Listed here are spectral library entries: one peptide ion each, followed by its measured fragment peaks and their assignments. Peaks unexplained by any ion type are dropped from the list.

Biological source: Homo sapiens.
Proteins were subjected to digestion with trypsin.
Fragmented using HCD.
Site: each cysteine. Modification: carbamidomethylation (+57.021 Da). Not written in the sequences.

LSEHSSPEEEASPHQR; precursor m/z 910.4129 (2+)
110.07;25 (imm(H))
175.12;15 (y1)
201.12;2 (b2)
207.09;3 (int(HS-H2O))
225.10;7 (int(HS))
239.11;2 (int(EH-CO))
249.10;5 (int(EH-H2O))
267.11;8 (int(EH))
303.18;9 (y2)
336.13;5 (int(SEH-H2O))
354.14;5 (int(SEH))
439.23;17 (a4)
441.17;4 (int(SEHS))
449.21;6 (b4-H2O)
467.22;24 (b4)
520.26;1 (y4-NH3)
526.26;6 (a5)
536.24;9 (b5-H2O)
537.29;35 (y4)
554.25;32 (b5)
613.29;6 (a6)
623.28;29 (b6-H2O)
624.32;16 (y5)
633.79;1 (y11(2+))
641.29;30 (b6)
695.36;19 (y6)
736.83;15 (y13-H2O(2+))
745.83;50 (y13(2+))
801.35;6 (y14-H2O(2+))
810.36;14 (y14(2+))
824.40;14 (y7)
844.86;2 (y15-H2O(2+))
853.87;14 (y15(2+))
901.41;68 (parent-H2O(2+))
953.44;11 (y8)
996.43;5 (b9)
1082.48;6 (y9)
1125.46;9 (b10)
1178.50;2 (b11-H2O)
1179.54;100 (y10)
1196.50;7 (b11)
1248.57;2 (y11-H2O)
1249.54;2 (y11-NH3)
1265.52;4 (b12-H2O)
1266.57;49 (y11)
1283.53;10 (b12)
1335.59;5 (y12-H2O)
1336.57;4 (y12-NH3)
1353.60;44 (y12)
1517.65;2 (b14)
Estimated confidence: 0.99

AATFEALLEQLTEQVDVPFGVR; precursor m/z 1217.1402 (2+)
120.08;2 (imm(F))
175.12;9 (y1)
226.12;2 (b3-H2O)
244.13;3 (b3)
277.12;2 (int(FE))
331.21;2 (y3)
348.16;2 (int(FEA))
371.19;2 (int(LEQ))
502.23;2 (b5-H2O)
558.30;2 (y5-NH3)
573.27;8 (b6-H2O)
575.33;100 (y5)
591.28;9 (b6)
615.31;2 (y11-NH3(2+))
674.40;25 (y6)
686.35;3 (b7-H2O)
704.36;10 (b7)
789.42;12 (y7)
799.44;6 (b8-H2O)
817.44;4 (b8)
888.48;6 (y8)
946.47;7 (b9)
1016.55;8 (y9)
1074.54;4 (b10)
1145.59;3 (y10)
1169.62;2 (b11-H2O)
1246.64;13 (y11)
1359.72;8 (y12)
1487.76;7 (y13)
1616.81;4 (y14)
Estimated confidence: 0.99

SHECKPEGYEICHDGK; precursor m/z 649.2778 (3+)
110.07;63 (imm(H))
129.10;100 (y1-H2O)
130.09;15 (y1-NH3)
133.04;7 (imm(C(cam)))
136.08;13 (imm(Y))
147.11;18 (y1)
197.10;20 (a2)
204.13;32 (y2)
207.09;5 (b2-H2O)
225.10;93 (b2)
227.10;6 (int(PE))
253.09;6 (int(HD))
289.13;5 (int(CK))
290.08;6 (int(EC))
298.10;6 (int(CH))
319.16;13 (y3)
336.13;3 (b3-H2O)
354.14;16 (b3)
413.13;3 (int(CHD))
418.17;3 (int(ECK))
420.69;4 (y7-H2O(2+))
456.22;18 (y4)
514.17;6 (b4)
539.73;14 (y9(2+))
576.23;5 (int(PEGYE))
609.25;6 (b10(2+))
616.24;20 (y5)
620.26;11 (y15(3+))
643.27;15 (parent-H2O(3+))
711.32;3 (y6-H2O)
716.82;5 (y12(2+))
729.34;21 (y6)
796.84;3 (y13(2+))
814.32;3 (b13(2+))
840.36;5 (y7-H2O)
852.35;16 (y14-H2O(2+))
852.84;9 (y14-NH3(2+))
858.37;15 (y7)
861.36;4 (y14(2+))
861.87;6 (y14(2+) isotope)
1078.46;16 (y9)
1304.57;20 (y11)
Estimated confidence: 0.99

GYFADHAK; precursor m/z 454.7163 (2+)
147.11;7 (y1)
191.12;4 (int(FA-CO))
193.10;100 (a2)
201.12;2 (y2-NH3)
209.10;7 (int(HA))
218.15;7 (y2)
219.11;2 (int(FA))
221.09;17 (b2)
253.10;5 (int(DH))
283.14;8 (int(YF-CO))
311.14;2 (int(YF))
324.13;11 (int(ADH))
344.67;16 (y6(2+))
355.21;20 (y3)
368.16;5 (b3)
395.17;7 (int(ADHA))
417.69;1 (y7-NH3(2+))
470.24;16 (y4)
523.26;5 (y5-H2O)
541.27;51 (y5)
670.33;6 (y6-H2O)
688.34;80 (y6)
Estimated confidence: 0.99